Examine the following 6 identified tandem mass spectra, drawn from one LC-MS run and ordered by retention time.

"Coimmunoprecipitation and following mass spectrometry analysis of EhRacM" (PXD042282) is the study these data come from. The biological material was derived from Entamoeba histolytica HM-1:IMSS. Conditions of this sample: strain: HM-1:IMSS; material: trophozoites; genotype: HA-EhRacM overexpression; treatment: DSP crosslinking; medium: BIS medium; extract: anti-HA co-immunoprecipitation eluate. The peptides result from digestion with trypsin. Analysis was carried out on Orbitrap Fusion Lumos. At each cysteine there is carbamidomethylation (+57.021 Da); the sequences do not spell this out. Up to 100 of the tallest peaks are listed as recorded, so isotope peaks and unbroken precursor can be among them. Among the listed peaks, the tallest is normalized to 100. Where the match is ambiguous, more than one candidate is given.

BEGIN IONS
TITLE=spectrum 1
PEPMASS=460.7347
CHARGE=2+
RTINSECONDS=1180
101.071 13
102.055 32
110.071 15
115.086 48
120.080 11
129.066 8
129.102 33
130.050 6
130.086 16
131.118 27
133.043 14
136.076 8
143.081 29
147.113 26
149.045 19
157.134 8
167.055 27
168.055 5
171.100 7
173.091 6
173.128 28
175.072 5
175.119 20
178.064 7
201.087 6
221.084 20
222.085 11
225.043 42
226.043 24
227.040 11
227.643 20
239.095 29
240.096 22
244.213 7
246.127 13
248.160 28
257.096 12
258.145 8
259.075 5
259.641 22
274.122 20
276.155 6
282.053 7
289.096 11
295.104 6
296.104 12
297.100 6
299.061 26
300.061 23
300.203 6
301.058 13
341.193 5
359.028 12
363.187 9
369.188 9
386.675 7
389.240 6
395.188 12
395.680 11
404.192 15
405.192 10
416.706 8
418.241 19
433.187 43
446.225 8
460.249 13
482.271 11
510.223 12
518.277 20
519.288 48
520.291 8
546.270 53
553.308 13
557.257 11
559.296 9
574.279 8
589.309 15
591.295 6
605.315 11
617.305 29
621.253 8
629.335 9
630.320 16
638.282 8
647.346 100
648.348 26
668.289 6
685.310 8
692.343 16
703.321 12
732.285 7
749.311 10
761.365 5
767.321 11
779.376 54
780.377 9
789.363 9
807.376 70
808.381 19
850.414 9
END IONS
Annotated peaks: {"175.12": "y1", "418.24": "y4", "519.29": "y5", "647.35": "y6", "807.38": "y7", "404.19": "y7++", "274.12": "b2", "629.34": "y6-H2O", "630.32": "y6-NH3", "789.36": "y7-H2O", "395.19": "y7-H2O++", "395.68": "y7-NH3++", "246.13": "a2", "101.07": "immonium Q", "133.04": "immonium C(cam)", "520.29": "y5 13C", "648.35": "y6 13C", "808.38": "y7 13C"}
Top hit: ICQTSGVR (secure, 99%)
Mods: only the fixed ones
Backbone bonds with an ion: 5 of 7
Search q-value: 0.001
Protein: V-type proton ATPase subunit a (EHI_074020, C4M2Z1)
Organism: Entamoeba histolytica
Apparently also in the isolation window: AASSSELEK/2 at m/z 461.23, with b2 143.08, y1 147.11, y2 276.16, y3 389.24, y5 605.32, y6 692.34, y7 779.38, y8 850.41

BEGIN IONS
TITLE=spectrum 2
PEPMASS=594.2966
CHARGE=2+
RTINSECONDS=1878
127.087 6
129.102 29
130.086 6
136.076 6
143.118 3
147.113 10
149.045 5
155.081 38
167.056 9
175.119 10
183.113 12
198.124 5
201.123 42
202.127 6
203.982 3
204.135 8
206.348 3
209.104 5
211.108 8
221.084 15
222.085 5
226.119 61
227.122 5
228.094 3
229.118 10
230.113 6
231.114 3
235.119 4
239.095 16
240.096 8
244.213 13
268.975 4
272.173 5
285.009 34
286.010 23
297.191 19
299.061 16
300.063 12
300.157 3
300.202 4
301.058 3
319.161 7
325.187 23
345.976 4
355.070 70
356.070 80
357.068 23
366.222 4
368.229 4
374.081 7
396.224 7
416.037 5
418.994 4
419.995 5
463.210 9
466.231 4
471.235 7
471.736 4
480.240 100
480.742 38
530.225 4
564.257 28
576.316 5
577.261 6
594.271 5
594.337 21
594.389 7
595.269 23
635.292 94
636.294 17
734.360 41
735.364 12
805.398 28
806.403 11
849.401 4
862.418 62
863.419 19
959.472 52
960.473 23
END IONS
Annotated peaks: {"175.12": "y1", "463.21": "y3", "564.26": "y4", "635.29": "y5", "734.36": "y6", "805.40": "y7", "862.42": "y8", "959.47": "y9", "480.24": "y9++", "229.12": "b2", "471.24": "y9-H2O++", "211.11": "b2-H2O", "201.12": "a2", "127.09": "internal-PG-CO", "155.08": "internal-PG", "226.12": "internal-PGA", "325.19": "internal-VPGA", "396.22": "internal-PGAVA", "202.13": "a2 13C", "227.12": "internal-PGA 13C", "471.74": "y9-H2O++ 13C", "480.74": "y9++ 13C", "636.29": "y5 13C", "735.36": "y6 13C", "806.40": "y7 13C", "863.42": "y8 13C", "960.47": "y9 13C"}
Top hit: EVPGAVATCQR (secure, 99%)
Mods: only the fixed ones
Backbone bonds with an ion: 8 of 10
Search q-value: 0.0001

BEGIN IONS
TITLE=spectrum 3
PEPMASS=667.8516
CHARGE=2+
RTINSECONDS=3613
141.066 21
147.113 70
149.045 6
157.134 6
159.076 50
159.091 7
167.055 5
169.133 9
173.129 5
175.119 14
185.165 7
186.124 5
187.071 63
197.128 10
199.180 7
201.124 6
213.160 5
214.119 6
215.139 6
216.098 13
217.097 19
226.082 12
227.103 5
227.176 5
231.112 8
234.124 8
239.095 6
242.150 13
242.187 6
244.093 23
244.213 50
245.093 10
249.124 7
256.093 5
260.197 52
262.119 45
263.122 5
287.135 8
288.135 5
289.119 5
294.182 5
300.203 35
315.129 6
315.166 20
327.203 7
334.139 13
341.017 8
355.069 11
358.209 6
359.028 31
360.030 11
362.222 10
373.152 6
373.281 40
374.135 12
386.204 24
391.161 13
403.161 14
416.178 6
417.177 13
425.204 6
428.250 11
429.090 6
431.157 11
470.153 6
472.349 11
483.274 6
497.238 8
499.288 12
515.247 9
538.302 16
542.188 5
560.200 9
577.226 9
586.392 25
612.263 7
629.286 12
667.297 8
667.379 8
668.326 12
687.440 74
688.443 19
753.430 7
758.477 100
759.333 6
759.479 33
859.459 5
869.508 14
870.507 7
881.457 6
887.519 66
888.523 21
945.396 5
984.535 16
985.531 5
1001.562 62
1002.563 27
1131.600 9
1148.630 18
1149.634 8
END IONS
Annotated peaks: {"147.11": "y1", "260.20": "y2", "373.28": "y3", "472.35": "y4", "586.39": "y5", "687.44": "y6", "758.48": "y7", "887.52": "y8", "1001.56": "y9", "1148.63": "y10", "187.07": "b2", "334.14": "b3", "577.23": "b5", "242.19": "y2-H2O", "869.51": "y8-H2O", "984.54": "y9-NH3", "1131.60": "y10-NH3", "431.16": "b4-NH3", "560.20": "b5-NH3", "945.40": "b9-NH3", "159.08": "a2", "185.17": "internal-VI-CO", "186.12": "internal-NV-CO", "199.18": "internal-IL-CO", "213.16": "internal-VI", "214.12": "internal-NV", "216.10": "internal-TN", "226.08": "internal-NE-H2O", "227.18": "internal-IL", "234.12": "internal-FN-CO", "244.09": "internal-NE", "262.12": "internal-FN", "287.14": "internal-ATN", "315.13": "internal-NEA", "315.17": "internal-TNV", "327.20": "internal-NVI", "373.15": "internal-EFN-H2O", "386.20": "internal-ATNV", "391.16": "internal-EFN", "416.18": "internal-NEAT", "428.25": "internal-TNVI", "263.12": "internal-FN 13C", "688.44": "y6 13C", "759.48": "y7 13C", "870.51": "y8-H2O 13C", "888.52": "y8 13C", "985.53": "y9-NH3 13C", "1002.56": "y9 13C", "1149.63": "y10 13C"}
Top hit: GEFNEATNVILK (secure, 99%)
Mods: none
Backbone bonds with an ion: 10 of 11
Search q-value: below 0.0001
Protein: Glutamate synthase beta subunit, putative (EHI_110520, C4LUA1)
Organism: Entamoeba histolytica

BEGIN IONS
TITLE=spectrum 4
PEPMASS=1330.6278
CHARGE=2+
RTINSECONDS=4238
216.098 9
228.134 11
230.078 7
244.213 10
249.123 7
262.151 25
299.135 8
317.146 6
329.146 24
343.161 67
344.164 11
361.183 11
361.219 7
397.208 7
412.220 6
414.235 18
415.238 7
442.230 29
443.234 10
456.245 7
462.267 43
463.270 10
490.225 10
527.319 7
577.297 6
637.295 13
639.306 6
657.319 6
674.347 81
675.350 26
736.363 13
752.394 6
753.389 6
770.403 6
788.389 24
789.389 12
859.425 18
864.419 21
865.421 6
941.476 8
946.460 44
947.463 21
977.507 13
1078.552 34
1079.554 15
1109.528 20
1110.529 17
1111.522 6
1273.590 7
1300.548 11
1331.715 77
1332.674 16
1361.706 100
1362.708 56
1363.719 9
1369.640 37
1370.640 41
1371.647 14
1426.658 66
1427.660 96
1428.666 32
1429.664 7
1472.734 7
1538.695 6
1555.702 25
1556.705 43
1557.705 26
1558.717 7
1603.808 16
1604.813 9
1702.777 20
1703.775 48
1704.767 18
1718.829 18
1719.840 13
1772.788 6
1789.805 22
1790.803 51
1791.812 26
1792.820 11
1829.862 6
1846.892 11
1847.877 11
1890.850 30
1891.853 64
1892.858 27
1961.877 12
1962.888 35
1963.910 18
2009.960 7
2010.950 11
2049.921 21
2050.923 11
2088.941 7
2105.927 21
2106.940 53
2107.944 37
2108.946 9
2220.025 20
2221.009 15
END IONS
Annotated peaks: {"262.15": "y2", "361.22": "y3", "462.27": "y4", "577.30": "y5", "674.35": "y6", "788.39": "y7", "859.43": "y8", "946.46": "y9", "1109.53": "y10", "1369.64": "y12", "1426.66": "y13", "1555.70": "y14", "1702.78": "y15", "1789.81": "y16", "1890.85": "y17", "1961.88": "y18", "2105.93": "y20", "228.13": "b2", "343.16": "b3", "442.23": "b4", "770.40": "b8", "657.32": "y6-NH3", "1772.79": "y16-NH3", "752.39": "b8-H2O", "414.24": "a4", "216.10": "internal-GSA", "230.08": "internal-ND", "317.15": "internal-GSAT", "329.15": "internal-NDV", "344.16": "b3 13C", "415.24": "a4 13C", "443.23": "b4 13C", "463.27": "y4 13C", "675.35": "y6 13C", "789.39": "y7 13C", "947.46": "y9 13C", "1110.53": "y10 13C", "1370.64": "y12 13C", "1371.65": "y12 13C2", "1427.66": "y13 13C", "1428.67": "y13 13C2", "1429.66": "y13 13C3", "1556.71": "y14 13C", "1557.71": "y14 13C2", "1558.72": "y14 13C3", "1891.85": "y17 13C", "1892.86": "y17 13C2", "2106.94": "y20 13C", "2107.94": "y20 13C2", "2108.95": "y20 13C3"}
Top hit: LNDVLGSATSFEGPYYSANPDTVSR (secure, 99%)
Mods: none
Backbone bonds with an ion: 20 of 24
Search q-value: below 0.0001
Protein: Protein kinase, putative (EHI_118080, C4LYZ2)
Organism: Entamoeba histolytica

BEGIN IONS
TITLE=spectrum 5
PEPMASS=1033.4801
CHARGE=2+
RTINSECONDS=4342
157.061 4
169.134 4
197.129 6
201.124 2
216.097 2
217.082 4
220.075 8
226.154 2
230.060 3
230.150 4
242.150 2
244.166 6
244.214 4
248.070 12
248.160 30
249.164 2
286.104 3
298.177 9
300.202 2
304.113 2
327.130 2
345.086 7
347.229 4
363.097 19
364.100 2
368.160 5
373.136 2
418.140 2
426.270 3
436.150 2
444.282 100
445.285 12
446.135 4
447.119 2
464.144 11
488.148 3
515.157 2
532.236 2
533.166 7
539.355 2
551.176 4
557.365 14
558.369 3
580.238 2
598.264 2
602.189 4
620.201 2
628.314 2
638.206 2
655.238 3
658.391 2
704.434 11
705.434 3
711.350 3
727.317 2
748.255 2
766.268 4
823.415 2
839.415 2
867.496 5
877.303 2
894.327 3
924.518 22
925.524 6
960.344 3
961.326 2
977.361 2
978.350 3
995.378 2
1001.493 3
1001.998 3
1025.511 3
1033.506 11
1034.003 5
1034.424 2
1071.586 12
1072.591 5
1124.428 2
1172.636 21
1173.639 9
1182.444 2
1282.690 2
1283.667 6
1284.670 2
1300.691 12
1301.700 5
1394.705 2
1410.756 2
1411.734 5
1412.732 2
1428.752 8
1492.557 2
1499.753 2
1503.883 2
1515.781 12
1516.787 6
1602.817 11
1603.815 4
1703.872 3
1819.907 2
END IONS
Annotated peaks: {"248.16": "y2", "347.23": "y3", "444.28": "y4", "557.37": "y5", "704.43": "y6", "867.50": "y7", "924.52": "y8", "1071.59": "y9", "1172.64": "y10", "1300.69": "y11", "1428.75": "y12", "1515.78": "y13", "1602.82": "y14", "1703.87": "y15", "248.07": "b2", "363.10": "b3", "464.14": "b4", "551.18": "b5", "638.21": "b6", "766.27": "b7", "894.33": "b8", "995.38": "b9", "230.15": "y2-H2O", "426.27": "y4-H2O", "539.36": "y5-H2O", "1282.69": "y11-H2O", "1283.67": "y11-NH3", "1411.73": "y12-NH3", "230.06": "b2-H2O", "345.09": "b3-H2O", "446.14": "b4-H2O", "533.17": "b5-H2O", "620.20": "b6-H2O", "748.26": "b7-H2O", "877.30": "b8-NH3", "977.36": "b9-H2O", "978.35": "b9-NH3", "1124.43": "b10-H2O", "1182.44": "b11-NH3", "1492.56": "b13-NH3", "220.08": "a2", "436.15": "a4", "169.13": "internal-PV-CO", "197.13": "internal-PV", "201.12": "internal-VT", "216.10": "internal-SQ", "217.08": "internal-DT", "286.10": "internal-SDT-H2O", "298.18": "internal-PVT", "304.11": "internal-SDT", "368.16": "internal-FGY", "249.16": "y2 13C", "364.10": "b3 13C", "445.29": "y4 13C", "558.37": "y5 13C", "705.43": "y6 13C", "925.52": "y8 13C", "1072.59": "y9 13C", "1173.64": "y10 13C", "1284.67": "y11-NH3 13C", "1301.70": "y11 13C", "1412.73": "y12-NH3 13C", "1516.79": "y13 13C", "1603.82": "y14 13C"}
Top hit: CSDTSSQQTFGYFLPVTK (secure, 99%)
Mods: only the fixed ones
Backbone bonds with an ion: 15 of 17
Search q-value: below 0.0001
Protein: Receptor protein kinase, putative (EHI_037140, C4M7N9)
Organism: Entamoeba histolytica

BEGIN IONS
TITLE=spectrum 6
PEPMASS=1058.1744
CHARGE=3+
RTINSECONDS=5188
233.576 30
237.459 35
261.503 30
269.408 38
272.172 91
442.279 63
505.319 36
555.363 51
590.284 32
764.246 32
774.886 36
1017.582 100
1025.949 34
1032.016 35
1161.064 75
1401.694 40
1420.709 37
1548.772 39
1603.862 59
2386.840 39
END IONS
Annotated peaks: {"272.17": "y2", "442.28": "y4", "555.36": "y5", "1017.58": "y9", "1420.71": "y12", "1548.77": "y13", "774.89": "y13++", "1161.06": "y20++"}
Top hit: VAFM[Oxidation]CGGLGCLLSEIQDCQPDHLIAVPR (probable, 90%)
Mods: oxidation on M4
Backbone bonds with an ion: 7 of 27
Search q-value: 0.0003
Protein: Long-chain-fatty-acid--CoA ligase, putative (EHI_029050, C4M4W9)
Organism: Entamoeba histolytica